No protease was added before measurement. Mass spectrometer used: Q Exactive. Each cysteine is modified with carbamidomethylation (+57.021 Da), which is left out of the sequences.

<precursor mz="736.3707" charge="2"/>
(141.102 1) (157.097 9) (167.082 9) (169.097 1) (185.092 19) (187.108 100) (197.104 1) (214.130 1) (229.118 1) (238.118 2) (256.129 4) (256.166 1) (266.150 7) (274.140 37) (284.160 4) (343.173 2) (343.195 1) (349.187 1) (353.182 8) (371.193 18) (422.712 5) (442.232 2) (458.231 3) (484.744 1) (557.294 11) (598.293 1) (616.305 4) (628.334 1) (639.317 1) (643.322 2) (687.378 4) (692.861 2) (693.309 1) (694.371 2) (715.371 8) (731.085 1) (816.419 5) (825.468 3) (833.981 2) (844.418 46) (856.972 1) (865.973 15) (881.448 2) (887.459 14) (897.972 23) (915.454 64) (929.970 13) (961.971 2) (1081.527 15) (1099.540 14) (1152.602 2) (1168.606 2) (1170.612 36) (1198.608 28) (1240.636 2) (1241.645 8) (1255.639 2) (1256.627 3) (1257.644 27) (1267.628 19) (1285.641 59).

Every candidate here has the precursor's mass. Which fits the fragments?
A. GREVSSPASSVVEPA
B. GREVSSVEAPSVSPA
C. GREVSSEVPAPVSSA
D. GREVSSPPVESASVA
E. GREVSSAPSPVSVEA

Selected: B, GREVSSVEAPSVSPA.

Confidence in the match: confident, 99%
Fragment annotation:
157.10: PS-CO internal
167.08: PS-H2O internal
169.10: y2-H2O
185.09: PS internal
187.11: y2
197.10: b2-NH3
214.13: b2
229.12: EV internal
256.13: y3-H2O
266.15: PSV-H2O internal
274.14: y3
284.16: PSV internal
343.17: b3
349.19: b7-H2O^2
371.19: PSVS internal
422.71: b8^2
458.23: b9^2
557.29: y6
598.29: b6-H2O
616.31: b6
628.33: y7
643.32: b13^2
687.38: a7
715.37: b7
816.42: a8
844.42: b8
887.46: a9
915.45: b9
1081.53: b11-H2O
1099.54: b11
1170.61: a12
1198.61: b12
1257.64: a13
1267.63: b13-H2O
1285.64: b13